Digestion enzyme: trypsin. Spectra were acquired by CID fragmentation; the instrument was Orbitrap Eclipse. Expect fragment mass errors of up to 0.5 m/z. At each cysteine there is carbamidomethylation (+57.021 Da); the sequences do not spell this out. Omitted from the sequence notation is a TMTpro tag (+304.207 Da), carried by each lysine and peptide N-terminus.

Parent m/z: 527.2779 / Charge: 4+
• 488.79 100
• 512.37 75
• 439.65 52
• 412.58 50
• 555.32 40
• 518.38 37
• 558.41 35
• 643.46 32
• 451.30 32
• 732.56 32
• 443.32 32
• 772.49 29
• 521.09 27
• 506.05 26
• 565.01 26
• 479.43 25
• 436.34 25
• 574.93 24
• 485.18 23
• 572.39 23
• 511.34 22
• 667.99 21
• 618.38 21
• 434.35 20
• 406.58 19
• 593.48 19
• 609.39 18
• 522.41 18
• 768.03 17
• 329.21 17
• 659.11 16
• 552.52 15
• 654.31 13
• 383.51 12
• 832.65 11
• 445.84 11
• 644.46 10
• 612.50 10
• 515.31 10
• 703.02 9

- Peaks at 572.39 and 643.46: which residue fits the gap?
  Between the peaks lies a gap of 71.07, matching alanine (A), for which the residue mass is 71.04.

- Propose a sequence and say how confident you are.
  EIHDLHVSVEAENGPR (99%)

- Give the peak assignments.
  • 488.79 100 b10^3
• 512.37 75 b11^3
• 439.65 52 ?
• 412.58 50 ?
• 555.32 40 y5-17 or b12^3
• 518.38 37 ?
• 558.41 35 y15^3
• 643.46 32 y6
• 451.30 32 ?
• 732.56 32 b10^2
• 443.32 32 y4
• 772.49 29 y7
• 521.09 27 ?
• 506.05 26 ?
• 565.01 26 ?
• 479.43 25 ?
• 436.34 25 y8^2
• 574.93 24 b7^2
• 485.18 23 ?
• 572.39 23 y5
• 511.34 22 ?
• 667.99 21 b9^2
• 618.38 21 b8^2
• 434.35 20 b1
• 406.58 19 ?
• 593.48 19 ?
• 609.39 18 b8-18^2
• 522.41 18 ?
• 768.03 17 b11^2
• 329.21 17 y3
• 659.11 16 b9-18^2
• 552.52 15 ?
• 654.31 13 ?
• 383.51 12 ?
• 832.65 11 b12^2
• 445.84 11 ?
• 644.46 10 y6+i
• 612.50 10 ?
• 515.31 10 ?
• 703.02 9 ?

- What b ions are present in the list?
  b1, b7, b8, b9, b10, b11 and b12.